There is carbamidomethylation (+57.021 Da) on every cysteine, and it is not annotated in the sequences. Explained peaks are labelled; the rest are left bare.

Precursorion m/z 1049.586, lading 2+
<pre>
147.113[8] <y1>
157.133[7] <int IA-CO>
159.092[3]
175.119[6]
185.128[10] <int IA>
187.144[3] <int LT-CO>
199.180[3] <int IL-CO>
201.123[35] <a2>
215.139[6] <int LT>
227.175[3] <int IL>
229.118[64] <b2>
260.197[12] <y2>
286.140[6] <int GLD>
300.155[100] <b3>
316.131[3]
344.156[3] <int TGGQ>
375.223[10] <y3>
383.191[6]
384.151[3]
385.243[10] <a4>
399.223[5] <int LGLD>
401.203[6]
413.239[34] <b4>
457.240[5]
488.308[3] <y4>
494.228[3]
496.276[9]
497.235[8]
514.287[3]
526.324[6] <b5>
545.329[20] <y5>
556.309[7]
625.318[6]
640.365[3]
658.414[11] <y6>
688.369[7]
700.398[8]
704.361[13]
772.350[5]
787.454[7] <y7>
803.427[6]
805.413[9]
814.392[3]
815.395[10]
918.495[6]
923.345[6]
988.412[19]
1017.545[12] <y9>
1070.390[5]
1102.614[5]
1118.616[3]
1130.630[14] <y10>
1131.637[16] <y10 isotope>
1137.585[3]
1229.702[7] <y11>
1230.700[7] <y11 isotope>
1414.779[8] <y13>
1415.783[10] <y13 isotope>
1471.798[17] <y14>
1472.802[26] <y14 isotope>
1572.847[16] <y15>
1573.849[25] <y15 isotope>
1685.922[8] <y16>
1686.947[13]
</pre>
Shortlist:
1. DIAILTGGQVITEELGLDLK, probability 99%
Calculated monoisotopic mass: 2097.1569 Da
Intensity explained: 73%
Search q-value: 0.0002
Protein: Chaperonin GroEL (groEL, L7VN33)
Location: 289-308
Protein's organism: Thermoclostridium stercorarium
Order not shown by the fragments: D1-I2, G8-Q9, T12-E13

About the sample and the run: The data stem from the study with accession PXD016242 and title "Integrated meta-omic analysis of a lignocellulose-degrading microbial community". Experimental condition: organism: SEM1b microbial consortium (Ruminiclostridium thermocellum, Coprothermobacter proteolyticus, Methanothermobacter thermautotrophicus and others); material: cells from culture; medium: spruce cellulose medium; time: 13 h. Proteins were cut into peptides with trypsin. MS/MS on Q Exactive, fragmentation by HCD.